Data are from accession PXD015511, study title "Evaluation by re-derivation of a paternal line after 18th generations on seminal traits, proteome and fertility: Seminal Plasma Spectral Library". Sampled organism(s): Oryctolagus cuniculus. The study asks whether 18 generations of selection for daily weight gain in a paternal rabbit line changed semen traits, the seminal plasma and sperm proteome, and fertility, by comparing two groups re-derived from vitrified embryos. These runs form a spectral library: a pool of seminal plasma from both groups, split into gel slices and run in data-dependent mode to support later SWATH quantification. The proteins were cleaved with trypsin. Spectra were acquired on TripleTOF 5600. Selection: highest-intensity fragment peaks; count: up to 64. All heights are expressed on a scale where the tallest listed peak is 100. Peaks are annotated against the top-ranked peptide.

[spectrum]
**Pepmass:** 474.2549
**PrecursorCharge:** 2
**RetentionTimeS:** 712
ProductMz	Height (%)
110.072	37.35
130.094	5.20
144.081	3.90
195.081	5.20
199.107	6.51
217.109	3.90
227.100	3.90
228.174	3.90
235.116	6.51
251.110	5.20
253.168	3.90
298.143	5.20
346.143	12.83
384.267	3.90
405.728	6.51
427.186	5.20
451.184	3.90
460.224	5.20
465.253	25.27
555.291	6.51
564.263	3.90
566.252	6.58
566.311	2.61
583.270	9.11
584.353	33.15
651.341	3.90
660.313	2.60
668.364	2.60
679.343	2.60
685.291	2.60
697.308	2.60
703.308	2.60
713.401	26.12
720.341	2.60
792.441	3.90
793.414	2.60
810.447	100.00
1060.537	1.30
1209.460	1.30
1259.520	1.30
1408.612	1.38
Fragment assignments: 584.35 [y5], 713.40 [y6], 810.45 [y7], 405.73 [y7 2+], 235.12 [b2], 792.44 [y7-H2O], 793.41 [y7-NH3], 217.11 [b2-H2O], 465.25 [p-H2O 2+], 110.07 [H immonium]
Likeliest peptide: HPEAQLPR (85%)
Modifications: none | Elemental formula: C41H66N14O12 | Monoisotopic mass: 946.4985 Da | Explained intensity: 65% | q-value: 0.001 | From protein: ADAMTS like 4 (ADAMTSL4, G1SEC6) | Residues the ladder does not order: A4-R8